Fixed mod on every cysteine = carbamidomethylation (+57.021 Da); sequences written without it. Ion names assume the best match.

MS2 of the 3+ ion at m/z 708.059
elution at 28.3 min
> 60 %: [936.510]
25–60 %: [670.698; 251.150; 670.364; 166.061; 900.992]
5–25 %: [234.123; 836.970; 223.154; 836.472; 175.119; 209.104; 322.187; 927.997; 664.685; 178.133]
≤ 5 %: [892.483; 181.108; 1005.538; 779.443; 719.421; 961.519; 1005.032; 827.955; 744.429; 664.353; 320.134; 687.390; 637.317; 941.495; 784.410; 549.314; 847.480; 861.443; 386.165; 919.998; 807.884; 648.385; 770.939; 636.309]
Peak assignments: y1 +R = 175.119, y4 +NFL = 549.314, y5 +V = 648.385, y6 +A = 719.421, y7 +Q = 847.480, y8 +N = 961.519, y11²⁺ +RQK = 687.390, y14²⁺ +NAI = 836.472, y15²⁺ +E = 900.992, y16²⁺ +A = 936.510, y17²⁺ +H = 1005.032, y17³⁺ = 670.364, b2 +IH = 251.150, b3 +A = 322.187, b6 +ENA = 636.309, y13-NH3²⁺ = 770.939, y14-NH3²⁺ = 827.955, y15-NH3²⁺ = 892.483, y16-NH3²⁺ = 927.997, a2 = 223.154, int HA-CO = 181.108, int HA = 209.104, int AENA = 386.165, y17³⁺ M+1 = 670.698, y14²⁺ M+1 = 836.970, y17²⁺ M+1 = 1005.538
Shortlist:
* IHAENAIRQKNQAVNFLR 99%
PTMs: none
Cleavages seen: 12 of 17
Protein: Charged multivesicular body protein 1b (CHMP1B, Q7LBR1)
Species: Homo sapiens
Residues the ladder does not order: N5-A6, R8-K10, N15-L17

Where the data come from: Biological source: Homo sapiens. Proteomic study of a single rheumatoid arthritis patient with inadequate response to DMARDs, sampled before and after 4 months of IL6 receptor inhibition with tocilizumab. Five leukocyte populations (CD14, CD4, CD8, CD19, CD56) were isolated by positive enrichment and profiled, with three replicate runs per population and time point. Experimental condition: clinical group: rheumatoid arthritis; material: CD14+ monocytes; method: LC-MS/MS Q Exactive. Protease: trypsin. The fragmentation method was HCD.